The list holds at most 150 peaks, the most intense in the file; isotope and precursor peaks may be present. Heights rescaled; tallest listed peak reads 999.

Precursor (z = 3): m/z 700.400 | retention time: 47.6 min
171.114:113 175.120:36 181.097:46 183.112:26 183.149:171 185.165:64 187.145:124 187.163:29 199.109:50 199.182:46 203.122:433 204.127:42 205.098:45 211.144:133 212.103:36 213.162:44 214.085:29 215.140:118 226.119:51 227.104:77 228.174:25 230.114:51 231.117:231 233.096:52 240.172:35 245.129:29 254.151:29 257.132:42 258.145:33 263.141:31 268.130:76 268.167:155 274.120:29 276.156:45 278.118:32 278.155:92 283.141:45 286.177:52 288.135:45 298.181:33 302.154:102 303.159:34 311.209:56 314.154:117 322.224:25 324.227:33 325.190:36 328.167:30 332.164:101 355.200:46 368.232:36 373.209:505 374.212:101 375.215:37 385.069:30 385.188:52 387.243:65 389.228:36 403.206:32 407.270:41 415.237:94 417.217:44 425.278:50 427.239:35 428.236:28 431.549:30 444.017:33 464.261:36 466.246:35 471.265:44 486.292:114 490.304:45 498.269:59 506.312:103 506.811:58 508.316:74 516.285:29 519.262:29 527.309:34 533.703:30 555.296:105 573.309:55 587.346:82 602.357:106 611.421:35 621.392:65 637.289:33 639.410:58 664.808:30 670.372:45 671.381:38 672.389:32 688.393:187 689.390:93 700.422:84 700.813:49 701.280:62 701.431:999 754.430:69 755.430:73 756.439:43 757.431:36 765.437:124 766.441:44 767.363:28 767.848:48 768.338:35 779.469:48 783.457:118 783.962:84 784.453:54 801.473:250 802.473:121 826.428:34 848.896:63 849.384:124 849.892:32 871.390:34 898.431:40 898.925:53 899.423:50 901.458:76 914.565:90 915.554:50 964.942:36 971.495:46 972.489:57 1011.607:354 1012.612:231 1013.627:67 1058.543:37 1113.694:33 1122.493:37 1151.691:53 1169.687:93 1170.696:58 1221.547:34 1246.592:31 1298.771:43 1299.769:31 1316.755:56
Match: VMTIAPGLFGTPLLTTLPEK
Estimated confidence: 99%
Mods: none; Chemical formula: C98H163N21O27S; Intensity explained: 53%; Observed mass: 2098.178 Da; Order taken from the database: V1-M2, I4-A5, P6-G7, G10-T11, E19-K20
Interpreted peaks: int. GL at 171.114 | int. TP-H2O at 181.097 | int. PL-CO at 183.149 | int. TI-CO at 187.145 | int. TP at 199.109 | a2 at 203.122 | a2 isotope at 204.127 | int. FG at 205.098 | int. PL at 211.144 | int. TI at 215.140 | int. APG at 226.119 | int. PE at 227.104 | b2 at 231.117 | int. MT at 233.096 | y2-H2O at 258.145 | int. PGL at 268.167 | y2 at 276.156 | int. TIA at 286.177 | b3-H2O at 314.154 | b3 at 332.164 | y3-H2O at 355.200 | y3 at 373.209 | y3 isotope at 374.212 | y3 2nd isotope at 375.215 | int. PGLF at 415.237 | int. MTIA at 417.217 | int. TPLL at 425.278 | b4-H2O at 427.239 | y4 at 486.292 | b5-H2O at 498.269 | y9²⁺ at 506.312 | y9²⁺ isotope at 506.811 | b5 at 516.285 | int. PGLFGT at 573.309 | y5 at 587.346 | int. PLLTTL at 639.410 | b7 at 670.372 | b7 isotope at 671.381 | b7 2nd isotope at 672.389 | y6 at 688.393 | y6 isotope at 689.390 | b8-H2O at 765.437 | b8-H2O isotope at 766.441 | b8 at 783.457 | y7 at 801.473 | y7 isotope at 802.473 | y8 at 914.565 | y9 at 1011.607 | y9 isotope at 1012.612 | y11-H2O at 1151.691 | y11 at 1169.687 | y11 isotope at 1170.696 | y12 at 1316.755

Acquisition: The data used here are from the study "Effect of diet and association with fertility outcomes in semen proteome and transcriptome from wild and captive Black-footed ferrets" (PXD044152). Sample source (organism): Mustela nigripes. Recorded for this sample: material: semen (pooled by diet group); method: C18 nanoLC 60 min, Orbitrap Exploris 480, data-dependent acquisition. The protease used was trypsin.